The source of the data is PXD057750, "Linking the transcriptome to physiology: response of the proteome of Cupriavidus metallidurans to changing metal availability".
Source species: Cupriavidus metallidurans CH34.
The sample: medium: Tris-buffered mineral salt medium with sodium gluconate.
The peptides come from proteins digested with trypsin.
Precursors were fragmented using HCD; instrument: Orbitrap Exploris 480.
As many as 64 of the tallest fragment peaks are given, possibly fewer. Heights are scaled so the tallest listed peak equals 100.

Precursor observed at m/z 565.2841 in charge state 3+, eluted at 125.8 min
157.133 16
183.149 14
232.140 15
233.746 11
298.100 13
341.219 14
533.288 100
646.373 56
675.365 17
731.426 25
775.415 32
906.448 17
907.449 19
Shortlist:
1) FGQEVAGVMELGMLGR: highly likely
Mods: none | Molecular formula: C73H120N20O22S2 | Mass error: -1.3 ppm | Explained intensity: 68% | Protein match: NADH-quinone oxidoreductase (nuoG, Q1LPV7) | Residues: 156-171 | Species: Cupriavidus metallidurans | Order taken from the database: F1-V8, G12-L14, G15-R16
Peaks accounted for: 232.140: y2, 533.288: y5, 646.373: y6, 775.415: y7, 906.448: y8, 907.449: y8+i